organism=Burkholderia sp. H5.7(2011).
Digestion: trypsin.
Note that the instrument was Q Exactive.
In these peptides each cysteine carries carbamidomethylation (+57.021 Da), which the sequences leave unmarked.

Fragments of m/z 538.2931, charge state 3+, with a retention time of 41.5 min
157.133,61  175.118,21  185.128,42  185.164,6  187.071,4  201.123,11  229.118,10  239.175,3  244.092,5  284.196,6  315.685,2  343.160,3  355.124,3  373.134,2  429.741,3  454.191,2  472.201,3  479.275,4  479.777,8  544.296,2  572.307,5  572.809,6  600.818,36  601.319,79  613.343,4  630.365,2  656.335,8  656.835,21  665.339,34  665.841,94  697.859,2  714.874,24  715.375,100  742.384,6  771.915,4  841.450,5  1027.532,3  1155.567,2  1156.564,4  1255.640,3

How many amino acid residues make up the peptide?
The peptide has 15 residues.

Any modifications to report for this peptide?
No, there is none to report.

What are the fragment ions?
ion	m/z
a_2	157.133
y_1	175.118
b_2	185.128
internal-EG	187.071
internal-VE-CO	201.123
internal-VE	229.118
internal-EGG	244.092
b_3	284.196
y_5++	315.685
internal-VEGG	343.160
internal-EGGE	373.134
y_7++	429.741
y_8++	479.275
y_10++	572.307
y_10++ iso1	572.809
y_11++	600.818
y_5-NH3	613.343
y_5	630.365
y_12++	665.339
y_13++	714.874
y_6-NH3	742.384
y_7-NH3	841.450

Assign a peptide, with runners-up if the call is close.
{"ALVEGGEVVEALRDR": 0.99}

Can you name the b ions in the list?
b2 and b3.

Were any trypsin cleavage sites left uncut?
1 in total, after R13.

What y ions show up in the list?
y1, y5, y7, y8, y10, y11, y12 and y13.